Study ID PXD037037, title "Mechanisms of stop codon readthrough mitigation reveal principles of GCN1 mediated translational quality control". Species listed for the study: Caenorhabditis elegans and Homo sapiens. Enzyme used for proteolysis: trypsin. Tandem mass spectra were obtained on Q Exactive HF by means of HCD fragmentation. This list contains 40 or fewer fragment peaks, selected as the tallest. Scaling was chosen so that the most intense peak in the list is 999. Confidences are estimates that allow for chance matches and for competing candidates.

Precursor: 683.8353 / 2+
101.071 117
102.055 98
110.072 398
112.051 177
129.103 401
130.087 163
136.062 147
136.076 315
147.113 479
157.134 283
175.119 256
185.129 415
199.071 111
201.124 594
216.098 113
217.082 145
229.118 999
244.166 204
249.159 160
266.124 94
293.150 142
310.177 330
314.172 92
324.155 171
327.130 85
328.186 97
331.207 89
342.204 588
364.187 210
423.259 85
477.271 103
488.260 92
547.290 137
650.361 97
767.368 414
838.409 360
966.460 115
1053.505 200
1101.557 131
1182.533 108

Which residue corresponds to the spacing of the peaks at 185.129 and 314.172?
They sit 129.043 apart, and that matches glutamate (E) (residue mass 129.043).

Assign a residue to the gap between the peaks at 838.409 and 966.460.
Taking the difference yields 128.051, in agreement with glutamine (Q), residue mass 128.059.

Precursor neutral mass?
First m/z − 1.00728, then × 2: 1365.656 Da.

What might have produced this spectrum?
1. LAESQAGYSEGVR	99%

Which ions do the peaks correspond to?
185.13 b2 | 767.37 y7 | 838.41 y8 | 136.08 Y immonium | 157.13 a2 | 175.12 y1 | 1053.51 y10 | 547.29 y5 | 101.07 Q immonium | 966.46 y9 | 1182.53 y11 | 102.06 E immonium | 314.17 b3 | 331.21 y3

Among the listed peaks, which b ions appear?
b2 and b3.

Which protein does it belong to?
AAA+ ATPase domain-containing protein (CELE_Y53F4B.9, Q9NAC1, Caenorhabditis elegans), residues 1087 to 1099.

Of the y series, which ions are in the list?
y1, y3, y5, y7, y8, y9, y10 and y11.